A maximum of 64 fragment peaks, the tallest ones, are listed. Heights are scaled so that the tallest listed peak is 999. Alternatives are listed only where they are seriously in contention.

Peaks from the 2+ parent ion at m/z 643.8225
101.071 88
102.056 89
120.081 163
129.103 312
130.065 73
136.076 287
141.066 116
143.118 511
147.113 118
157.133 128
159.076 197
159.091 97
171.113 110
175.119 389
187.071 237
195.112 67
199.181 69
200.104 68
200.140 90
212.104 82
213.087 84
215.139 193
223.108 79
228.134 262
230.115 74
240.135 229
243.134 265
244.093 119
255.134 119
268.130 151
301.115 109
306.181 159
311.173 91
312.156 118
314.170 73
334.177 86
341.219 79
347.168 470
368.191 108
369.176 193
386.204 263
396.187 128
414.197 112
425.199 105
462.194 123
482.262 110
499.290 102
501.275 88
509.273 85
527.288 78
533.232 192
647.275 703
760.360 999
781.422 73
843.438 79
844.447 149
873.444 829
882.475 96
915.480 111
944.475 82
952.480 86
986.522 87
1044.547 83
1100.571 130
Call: GEGGLLLNADGDR
Posterior probability: 99%
PTMs: none | Elemental formula: C52H87N17O21 | Explained intensity: 58% | Bond coverage: 10 of 12 | Neutral mass: 1285.630 Da
Ion assignments: imm(E) (102.056), internal GL-CO (143.118), a2 (159.076), internal GL (171.113), y1 (175.119), b2 (187.071), internal LN-CO (200.140), internal LN (228.134), b3 (244.093), b4 (301.115), internal LLN (341.219), y3 (347.168), a5 (386.204), b5-H2O (396.187), b5 (414.197), y4 (462.194), a6 (499.290), b6-H2O (509.273), b6 (527.288), y5 (533.232), y6 (647.275), y7 (760.360), y8 (873.444), y9 (986.522), y11 (1100.571)

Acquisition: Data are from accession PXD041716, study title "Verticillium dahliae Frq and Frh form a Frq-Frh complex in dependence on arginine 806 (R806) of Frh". Sampled organism(s): Verticillium dahliae JR2. Experimental condition: strain: JR2; material: mycelium; medium: simulated xylem medium; time: 2 days; extract: GFP pull-down eluate. Peptides were produced with trypsin as the protease. These spectra were measured on Q Exactive HF. Note that fragments of known charge are reported as if singly charged.